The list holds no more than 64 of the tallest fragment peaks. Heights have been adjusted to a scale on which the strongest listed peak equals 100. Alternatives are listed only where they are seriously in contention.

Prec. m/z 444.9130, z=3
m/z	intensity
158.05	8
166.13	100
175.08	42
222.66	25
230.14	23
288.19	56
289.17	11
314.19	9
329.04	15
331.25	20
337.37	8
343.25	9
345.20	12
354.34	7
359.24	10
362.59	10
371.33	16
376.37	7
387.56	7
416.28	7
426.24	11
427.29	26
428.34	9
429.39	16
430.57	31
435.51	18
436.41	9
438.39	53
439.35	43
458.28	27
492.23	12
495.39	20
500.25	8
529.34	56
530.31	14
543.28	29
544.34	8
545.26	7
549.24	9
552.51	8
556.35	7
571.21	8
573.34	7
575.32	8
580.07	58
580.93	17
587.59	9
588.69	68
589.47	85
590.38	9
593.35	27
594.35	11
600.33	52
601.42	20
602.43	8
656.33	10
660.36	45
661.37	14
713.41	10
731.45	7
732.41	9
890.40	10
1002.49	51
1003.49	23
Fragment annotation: y1 at 175.08; y2 at 331.25; y2^2 at 166.13; y5^2 at 337.37; y7^2 at 438.39; b2 at 458.28; b3 at 529.34; b4 at 660.36; b7 at 1002.49; b8^2 at 580.07; y1-NH3 at 158.05; y2-NH3 at 314.19; y4-NH3 at 543.28; y5-NH3 at 656.33; b3+i at 530.31; y4-NH3+i at 544.34; b4+i at 661.37; b7+i at 1003.49
Best hit: [TMT6plex]-VEAMLNDRR
Certainty: 99%
Other contenders: n/a
Modified residues: a TMT 6/10/11-plex tag on the N-terminus
Error: -0.8 ppm
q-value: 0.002

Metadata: Sample: Homo sapiens. The study evaluates how alkyl and aryl diazirine photoaffinity probes label amino acids, single proteins and the whole cell proteome. Neuroblastoma cells were treated with a panel of diazirine probes, irradiated, and labelled proteins were click-tagged with biotin, enriched and quantified by TMT multiplexing. Sample details: strain: SK-N-SH; material: cells; extract: streptavidin enrichment of probe-labelled proteins, tryptic peptides; fraction: fraction 3. The sample was digested using trypsin. The instrument in this experiment was Orbitrap Fusion; ions were fragmented by CID. Expect fragment mass errors of up to 0.5 m/z.